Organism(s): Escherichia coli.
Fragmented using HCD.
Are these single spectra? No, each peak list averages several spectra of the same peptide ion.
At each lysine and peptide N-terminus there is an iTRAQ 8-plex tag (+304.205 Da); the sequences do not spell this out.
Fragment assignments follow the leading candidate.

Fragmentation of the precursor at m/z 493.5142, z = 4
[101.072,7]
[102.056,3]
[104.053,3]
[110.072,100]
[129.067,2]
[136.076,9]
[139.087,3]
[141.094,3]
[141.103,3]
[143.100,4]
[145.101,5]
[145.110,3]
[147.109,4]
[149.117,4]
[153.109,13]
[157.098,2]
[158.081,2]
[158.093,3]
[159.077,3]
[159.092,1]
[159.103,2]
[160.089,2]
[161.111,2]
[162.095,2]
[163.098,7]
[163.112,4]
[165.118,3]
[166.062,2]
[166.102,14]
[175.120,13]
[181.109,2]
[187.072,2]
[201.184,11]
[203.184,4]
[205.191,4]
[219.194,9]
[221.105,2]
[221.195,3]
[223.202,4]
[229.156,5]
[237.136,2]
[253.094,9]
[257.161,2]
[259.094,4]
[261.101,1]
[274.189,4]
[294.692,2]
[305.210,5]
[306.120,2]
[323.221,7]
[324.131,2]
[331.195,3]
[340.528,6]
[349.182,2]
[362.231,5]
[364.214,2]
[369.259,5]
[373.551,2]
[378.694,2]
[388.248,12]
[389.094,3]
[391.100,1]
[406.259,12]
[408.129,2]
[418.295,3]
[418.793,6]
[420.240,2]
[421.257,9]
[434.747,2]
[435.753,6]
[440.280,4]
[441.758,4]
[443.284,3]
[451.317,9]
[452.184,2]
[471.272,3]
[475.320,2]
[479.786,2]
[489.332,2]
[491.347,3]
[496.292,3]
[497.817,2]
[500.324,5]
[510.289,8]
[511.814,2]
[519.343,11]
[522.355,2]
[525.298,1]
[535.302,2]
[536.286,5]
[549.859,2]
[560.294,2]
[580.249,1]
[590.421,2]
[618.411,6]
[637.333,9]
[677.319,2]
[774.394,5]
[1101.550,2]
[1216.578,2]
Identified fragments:
y1 175.12
y2 274.19
y3 421.26
y4 536.29
y5 637.33
y6 774.39
y9 1101.55
y10 1216.58
y11++ 677.32
b1 406.26
b2 519.34
b3 618.41
b5++ 435.75
b6++ 471.27
b7++ 535.30
y1-NH3 158.09
y2-NH3 257.16
y6-H2O++ 378.69
a2 491.35
a3 590.42
internal HDA 324.13
internal HDAQ 452.18
immonium Q 101.07
immonium H 110.07
cleaved tag 305.21
Match: TLVHDAQQHTDFVR
Probability correct: 0.99
Matched intensity: 43% | From protein: Probable pyridine nucleotide-disulfide oxidoreductase RclA (rclA, P77212)